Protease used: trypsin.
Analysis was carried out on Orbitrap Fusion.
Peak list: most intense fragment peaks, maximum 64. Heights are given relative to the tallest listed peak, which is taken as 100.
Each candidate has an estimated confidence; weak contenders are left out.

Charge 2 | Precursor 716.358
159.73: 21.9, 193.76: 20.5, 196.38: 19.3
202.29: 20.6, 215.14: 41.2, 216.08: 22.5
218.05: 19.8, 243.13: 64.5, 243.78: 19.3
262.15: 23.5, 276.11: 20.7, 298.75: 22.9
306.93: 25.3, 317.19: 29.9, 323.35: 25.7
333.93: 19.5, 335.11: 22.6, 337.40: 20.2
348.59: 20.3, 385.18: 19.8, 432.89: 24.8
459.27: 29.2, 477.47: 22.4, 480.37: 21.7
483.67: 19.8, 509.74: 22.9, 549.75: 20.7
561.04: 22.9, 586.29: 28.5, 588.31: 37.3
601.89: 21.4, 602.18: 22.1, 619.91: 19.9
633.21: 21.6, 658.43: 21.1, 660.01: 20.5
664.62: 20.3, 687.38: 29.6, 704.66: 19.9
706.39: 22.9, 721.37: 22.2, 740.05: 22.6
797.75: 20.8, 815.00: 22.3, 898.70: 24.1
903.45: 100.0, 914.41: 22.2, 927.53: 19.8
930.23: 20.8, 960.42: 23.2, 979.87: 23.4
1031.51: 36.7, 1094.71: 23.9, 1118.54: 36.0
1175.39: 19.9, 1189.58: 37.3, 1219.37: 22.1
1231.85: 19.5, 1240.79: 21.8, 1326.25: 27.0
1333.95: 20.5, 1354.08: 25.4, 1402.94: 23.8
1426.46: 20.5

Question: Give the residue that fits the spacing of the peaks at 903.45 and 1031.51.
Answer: The gap comes to 128.06. The residue that fits is glutamine (Q), residue mass 128.06.

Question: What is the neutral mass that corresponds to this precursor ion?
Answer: Neutral mass = 2 × (m/z − 1.00728) = 1430.701 Da.

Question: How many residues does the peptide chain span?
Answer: Residue count: 14.

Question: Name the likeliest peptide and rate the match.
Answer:
  LEASQSEVEAAAAR, secure, 99%

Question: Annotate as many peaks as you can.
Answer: 215.14 a2, 243.13 b2, 317.19 y3, 459.27 y5, 586.29 y12-H2O++, 588.31 y6, 687.38 y7, 903.45 y9, 1031.51 y10, 1118.54 y11, 1189.58 y12

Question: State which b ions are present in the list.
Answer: b2.

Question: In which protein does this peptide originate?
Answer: CBM20 domain-containing protein (CHLRE_09g394621v5, A0A2K3DEH1), residues 1143 to 1156.